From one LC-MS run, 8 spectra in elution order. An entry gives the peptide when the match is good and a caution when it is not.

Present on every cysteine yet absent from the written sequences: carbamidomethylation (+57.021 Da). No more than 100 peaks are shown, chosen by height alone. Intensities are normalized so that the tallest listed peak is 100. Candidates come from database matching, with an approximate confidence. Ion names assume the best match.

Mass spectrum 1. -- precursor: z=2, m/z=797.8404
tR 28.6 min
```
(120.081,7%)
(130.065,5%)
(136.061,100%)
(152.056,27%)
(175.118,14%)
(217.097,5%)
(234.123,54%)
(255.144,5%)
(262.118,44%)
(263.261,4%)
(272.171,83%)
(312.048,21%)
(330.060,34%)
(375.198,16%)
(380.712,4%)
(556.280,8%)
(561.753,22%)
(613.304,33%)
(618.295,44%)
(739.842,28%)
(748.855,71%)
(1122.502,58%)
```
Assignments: 272.171 -> y2, 748.855 -> parent-98(2+), 1122.502 -> y11-98, 234.123 -> a2, 262.118 -> b2, 618.295 -> y12-98(2+), 613.304 -> y6-98, 561.753 -> y11-98(2+), 375.198 -> b3, 175.118 -> y1, 556.280 -> y5-98, 120.081 -> F immonium, 255.144 -> y2-17
Putative IDs:
- NFIGNSNHGSQS(+79.97)PR [0.80]
- NFIGNSNHGS(+79.97)QSPR [0.05]
The peaks do not settle the modification site.

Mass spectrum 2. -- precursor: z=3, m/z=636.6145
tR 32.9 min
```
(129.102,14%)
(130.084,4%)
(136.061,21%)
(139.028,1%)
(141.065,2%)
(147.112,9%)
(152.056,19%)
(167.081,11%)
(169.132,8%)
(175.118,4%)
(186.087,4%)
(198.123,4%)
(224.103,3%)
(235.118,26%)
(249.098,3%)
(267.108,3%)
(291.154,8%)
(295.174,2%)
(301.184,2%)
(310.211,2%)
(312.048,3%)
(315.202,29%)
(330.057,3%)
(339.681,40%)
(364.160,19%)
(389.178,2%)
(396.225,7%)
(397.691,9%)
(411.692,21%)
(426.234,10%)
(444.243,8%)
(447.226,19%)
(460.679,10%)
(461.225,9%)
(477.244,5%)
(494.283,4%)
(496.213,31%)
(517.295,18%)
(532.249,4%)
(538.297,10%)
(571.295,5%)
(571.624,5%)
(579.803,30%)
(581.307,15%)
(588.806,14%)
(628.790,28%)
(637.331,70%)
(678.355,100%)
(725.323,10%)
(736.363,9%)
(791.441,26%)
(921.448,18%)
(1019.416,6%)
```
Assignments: 678.355 -> y6, 339.681 -> y6(2+), 315.202 -> y3, 235.118 -> int PH, 791.441 -> y7, 364.160 -> int PHE, 581.307 -> y5, 129.102 -> y1-18, 426.234 -> y4-18, 460.679 -> b9-98(2+), 147.112 -> y1, 291.154 -> y5(2+), 444.243 -> y4, 396.225 -> y7(2+), 1019.416 -> b10-98, 477.244 -> int LPHE, 532.249 -> int PHEPA, 130.084 -> y1-17, 186.087 -> b2, 494.283 -> y9(2+), 267.108 -> int HE, 249.098 -> int HE-18, 310.211 -> int PVL
Putative IDs:
- ANS(+79.97)KSEGS(+79.97)PVLPHEPAK [0.45]
- ANSKS(+79.97)EGS(+79.97)PVLPHEPAK [0.45]
- ANS(+79.97)KS(+79.97)EGSPVLPHEPAK [0.10]
The peaks do not settle the modification site.

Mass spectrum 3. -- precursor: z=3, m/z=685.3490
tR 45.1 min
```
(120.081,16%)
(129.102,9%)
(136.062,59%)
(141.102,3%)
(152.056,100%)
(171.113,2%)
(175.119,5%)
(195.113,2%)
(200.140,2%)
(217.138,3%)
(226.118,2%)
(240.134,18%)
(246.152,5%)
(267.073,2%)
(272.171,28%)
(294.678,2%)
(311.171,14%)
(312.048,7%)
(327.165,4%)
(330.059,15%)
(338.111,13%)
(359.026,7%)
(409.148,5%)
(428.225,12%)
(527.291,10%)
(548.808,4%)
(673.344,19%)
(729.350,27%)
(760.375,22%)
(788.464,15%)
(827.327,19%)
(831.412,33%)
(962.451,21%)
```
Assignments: 272.171 -> y2, 729.350 -> y7-98, 827.327 -> y7, 788.464 -> b8, 428.225 -> y4-98, 527.291 -> y5-98, 175.119 -> y1, 246.152 -> b5(2+), 327.165 -> int PTQ, 548.808 -> b11-18(2+), 294.678 -> b6(2+), 200.140 -> b2
Putative IDs:
- KAPPPPISPTQLSDVSS(+79.97)PR [0.80]
- KAPPPPISPTQLSDVS(+79.97)SPR [0.15]
The peaks do not settle the modification site.

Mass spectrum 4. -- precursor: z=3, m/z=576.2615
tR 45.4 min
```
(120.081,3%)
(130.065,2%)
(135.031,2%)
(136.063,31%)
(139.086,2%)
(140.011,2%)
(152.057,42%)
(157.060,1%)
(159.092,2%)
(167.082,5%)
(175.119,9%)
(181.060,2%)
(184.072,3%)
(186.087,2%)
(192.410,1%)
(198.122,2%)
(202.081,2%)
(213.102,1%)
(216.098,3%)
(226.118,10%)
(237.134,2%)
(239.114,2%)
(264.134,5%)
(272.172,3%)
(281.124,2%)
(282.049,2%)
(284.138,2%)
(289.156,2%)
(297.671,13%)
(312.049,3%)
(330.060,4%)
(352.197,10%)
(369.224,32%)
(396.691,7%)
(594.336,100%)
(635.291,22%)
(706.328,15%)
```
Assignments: 594.336 -> y5, 369.224 -> y3, 635.291 -> b7-98, 706.328 -> b8-98, 297.671 -> y5(2+), 352.197 -> y3-17, 226.118 -> int QP, 175.119 -> y1, 184.072 -> b3-98, 216.098 -> int SQ, 272.172 -> y2, 202.081 -> int NS, 282.049 -> b3, 281.124 -> b4-98, 186.087 -> int AN, 198.122 -> int QP-28, 289.156 -> y5-17(2+), 284.138 -> int PW, 159.092 -> W immonium
Putative IDs:
- GGS(+79.97)PPWAANSQPQPPR [0.95]

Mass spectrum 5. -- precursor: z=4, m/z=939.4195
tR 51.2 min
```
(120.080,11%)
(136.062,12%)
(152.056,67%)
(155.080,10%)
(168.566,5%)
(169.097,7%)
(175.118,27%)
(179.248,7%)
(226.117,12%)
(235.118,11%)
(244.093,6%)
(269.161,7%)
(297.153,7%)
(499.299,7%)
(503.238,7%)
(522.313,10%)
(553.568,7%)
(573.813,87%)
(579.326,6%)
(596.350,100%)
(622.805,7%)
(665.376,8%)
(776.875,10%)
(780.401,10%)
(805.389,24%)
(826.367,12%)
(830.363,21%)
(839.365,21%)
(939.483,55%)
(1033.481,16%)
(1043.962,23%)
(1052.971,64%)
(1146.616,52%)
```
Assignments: 596.350 -> y5, 1052.971 -> b19(2+), 175.118 -> y1, 1043.962 -> b19-18(2+), 830.363 -> b15-18(2+), 839.365 -> b15(2+), 226.117 -> int PQ, 120.080 -> F immonium, 235.118 -> b2, 776.875 -> y15-98(2+), 155.080 -> int PG, 780.401 -> y7-98, 665.376 -> y6-98, 622.805 -> b11(2+), 297.153 -> int PGAA, 499.299 -> y4, 579.326 -> y5-17
Putative IDs:
- HPPLYSDHSPLCADSLGQEPGAASFQNDS(+79.97)PPQVR [0.90]

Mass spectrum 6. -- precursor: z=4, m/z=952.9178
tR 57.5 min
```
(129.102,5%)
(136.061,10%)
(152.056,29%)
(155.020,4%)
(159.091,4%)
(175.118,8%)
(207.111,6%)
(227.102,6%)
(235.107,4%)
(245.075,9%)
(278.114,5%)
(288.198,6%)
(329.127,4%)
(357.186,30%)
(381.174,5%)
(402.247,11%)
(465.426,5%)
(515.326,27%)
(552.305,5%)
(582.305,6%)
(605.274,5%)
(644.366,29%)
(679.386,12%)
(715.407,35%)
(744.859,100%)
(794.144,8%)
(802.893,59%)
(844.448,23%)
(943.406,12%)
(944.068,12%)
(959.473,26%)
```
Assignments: 715.407 -> y6, 644.366 -> y5, 515.326 -> y4, 959.473 -> y8, 844.448 -> y7, 402.247 -> y3, 175.118 -> y1, 288.198 -> y2, 159.091 -> W immonium
Putative IDs:
- WEDTVEKDQELAQES(+79.97)PPGMAGVENEDEAELNLR [0.80]
- WEDT(+79.97)VEKDQELAQESPPGMAGVENEDEAELNLR [0.10]
The peaks do not settle the modification site.

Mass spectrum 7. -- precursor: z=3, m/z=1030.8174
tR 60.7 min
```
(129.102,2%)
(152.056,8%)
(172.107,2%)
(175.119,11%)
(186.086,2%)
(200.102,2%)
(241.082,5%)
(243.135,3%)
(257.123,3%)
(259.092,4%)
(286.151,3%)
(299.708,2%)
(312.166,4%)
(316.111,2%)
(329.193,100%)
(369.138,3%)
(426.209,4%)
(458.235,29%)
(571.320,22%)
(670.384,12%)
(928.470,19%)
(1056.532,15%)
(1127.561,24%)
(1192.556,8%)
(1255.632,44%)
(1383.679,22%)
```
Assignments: 329.193 -> y3, 1255.632 -> y12, 458.235 -> y4, 1127.561 -> y10, 1383.679 -> y14, 571.320 -> y5, 928.470 -> y8, 1056.532 -> y9, 670.384 -> y6, 175.119 -> y1, 1192.556 -> b12, 241.082 -> int EE-18, 426.209 -> b4-98, 312.166 -> y3-17, 259.092 -> int EE, 243.135 -> int LE, 257.123 -> int GAGA, 286.151 -> b2, 316.111 -> int EEG, 200.102 -> int AQ, 172.107 -> int AQ-28, 186.086 -> int GAG
Putative IDs:
- RES(+79.97)AASGLGGLLEEEGAGAGAAQEEVLEPGR [0.75]
- RESAAS(+79.97)GLGGLLEEEGAGAGAAQEEVLEPGR [0.15]
The peaks do not settle the modification site.

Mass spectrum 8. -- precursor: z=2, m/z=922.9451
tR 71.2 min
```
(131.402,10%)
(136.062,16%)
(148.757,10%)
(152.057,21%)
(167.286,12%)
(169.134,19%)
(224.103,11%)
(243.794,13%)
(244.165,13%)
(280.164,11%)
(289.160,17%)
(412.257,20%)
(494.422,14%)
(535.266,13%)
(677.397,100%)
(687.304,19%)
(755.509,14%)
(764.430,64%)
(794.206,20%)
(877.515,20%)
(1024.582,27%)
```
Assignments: 677.397 -> y7, 764.430 -> y8, 1024.582 -> y10, 877.515 -> y9, 412.257 -> y4, 244.165 -> y2
Putative IDs:
- (-17.03)-QSST(+79.97)PGSLFLSPPAPAPK [0.55]
- (-17.03)-QSSTPGS(+79.97)LFLSPPAPAPK [0.20]
- (-17.03)-QSS(+79.97)TPGSLFLSPPAPAPK [0.10]
The peaks do not settle the modification site.

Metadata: The sample was sourced from Homo sapiens. Recorded for this sample: material: cancer cell line. The enzyme used for digestion was trypsin. Mass spectrometer: Q Exactive Plus.